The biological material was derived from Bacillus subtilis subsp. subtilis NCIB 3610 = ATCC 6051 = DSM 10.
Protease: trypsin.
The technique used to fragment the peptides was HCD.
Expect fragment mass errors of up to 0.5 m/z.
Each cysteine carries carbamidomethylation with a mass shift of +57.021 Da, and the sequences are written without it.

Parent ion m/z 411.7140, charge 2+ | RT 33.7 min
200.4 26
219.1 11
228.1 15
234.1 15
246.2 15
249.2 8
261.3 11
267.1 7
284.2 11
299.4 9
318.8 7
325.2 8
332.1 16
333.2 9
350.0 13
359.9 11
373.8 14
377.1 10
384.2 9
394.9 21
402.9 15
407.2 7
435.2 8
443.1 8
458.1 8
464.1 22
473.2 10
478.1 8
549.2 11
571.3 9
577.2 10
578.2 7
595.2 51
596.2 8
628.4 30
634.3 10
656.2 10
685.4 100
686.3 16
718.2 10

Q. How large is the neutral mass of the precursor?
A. 821.413 Da. Working: subtract the proton mass 1.00728 from the m/z, then multiply by 2.

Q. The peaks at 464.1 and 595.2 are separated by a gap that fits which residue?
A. Taking the difference yields 131.1, in agreement with methionine (M), residue mass 131.0.

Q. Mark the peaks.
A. 228.1 is b2 | 246.2 is y2 | 377.1 is y3 | 402.9 is p-H2O 2+ | 464.1 is y4 | 549.2 is a5 | 577.2 is b5 | 595.2 is y5 | 596.2 is y5 isotope

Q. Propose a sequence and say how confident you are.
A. {"NIMSMVK": "almost certain, 98%"}

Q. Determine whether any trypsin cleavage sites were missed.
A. No missed sites.

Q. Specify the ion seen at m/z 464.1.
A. At m/z 464.1 the ion is y4, which denotes the last 4 residues (SMVK), charge 1+.

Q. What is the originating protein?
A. Polyketide synthase PksJ (pksJ, P40806), residues 211 to 217.